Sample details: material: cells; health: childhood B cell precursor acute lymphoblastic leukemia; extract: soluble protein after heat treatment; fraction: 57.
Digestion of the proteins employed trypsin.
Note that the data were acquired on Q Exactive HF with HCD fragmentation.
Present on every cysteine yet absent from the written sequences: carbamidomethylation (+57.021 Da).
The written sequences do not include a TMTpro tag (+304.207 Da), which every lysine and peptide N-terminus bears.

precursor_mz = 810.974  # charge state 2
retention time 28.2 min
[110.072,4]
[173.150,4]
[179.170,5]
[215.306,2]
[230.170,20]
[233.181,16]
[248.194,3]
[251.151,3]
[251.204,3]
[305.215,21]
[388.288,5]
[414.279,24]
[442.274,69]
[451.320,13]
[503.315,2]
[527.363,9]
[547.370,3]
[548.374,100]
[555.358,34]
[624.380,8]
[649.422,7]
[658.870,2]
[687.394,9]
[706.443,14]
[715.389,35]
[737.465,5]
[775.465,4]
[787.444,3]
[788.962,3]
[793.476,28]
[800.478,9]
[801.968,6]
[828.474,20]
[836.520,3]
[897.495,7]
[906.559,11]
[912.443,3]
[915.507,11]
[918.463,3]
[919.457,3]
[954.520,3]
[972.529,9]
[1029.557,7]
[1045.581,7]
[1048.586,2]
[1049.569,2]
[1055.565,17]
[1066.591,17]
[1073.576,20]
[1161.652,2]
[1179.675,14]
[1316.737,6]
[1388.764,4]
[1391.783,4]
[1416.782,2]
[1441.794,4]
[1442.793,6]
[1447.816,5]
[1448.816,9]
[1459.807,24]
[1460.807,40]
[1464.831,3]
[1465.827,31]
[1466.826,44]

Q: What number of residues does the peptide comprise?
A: Residue count: 9.

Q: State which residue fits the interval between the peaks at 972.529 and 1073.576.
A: gap=101.047; residue=threonine (T); residue mass=101.048

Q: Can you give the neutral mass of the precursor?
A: Take the m/z, subtract 1.00728, multiply what remains by 2, and you get 1619.933 Da.

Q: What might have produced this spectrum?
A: HLCISGTPK
Reliability: almost certain

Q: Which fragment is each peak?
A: 110.072 = immonium H; 305.215 = whole tag; 414.279 = a1; 442.274 = b1; 451.320 = y1; 527.363 = a2; 548.374 = y2; 555.358 = b2; 649.422 = y3; 687.394 = a3; 706.443 = y4; 715.389 = b3; 775.465 = y5-H2O; 793.476 = y5; 800.478 = a4; 801.968 = precursor-H2O++; 828.474 = b4; 897.495 = b5-H2O; 906.559 = y6; 915.507 = b5; 954.520 = b6-H2O; 972.529 = b6; 1045.581 = a7; 1048.586 = y7-H2O; 1049.569 = y7-NH3; 1055.565 = b7-H2O; 1066.591 = y7; 1073.576 = b7; 1179.675 = y8

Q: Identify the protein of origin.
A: Dual E2 ubiquitin-conjugating enzyme/E3 ubiquitin-protein ligase BIRC6 (BIRC6, Q9NR09), residues 2065 to 2073.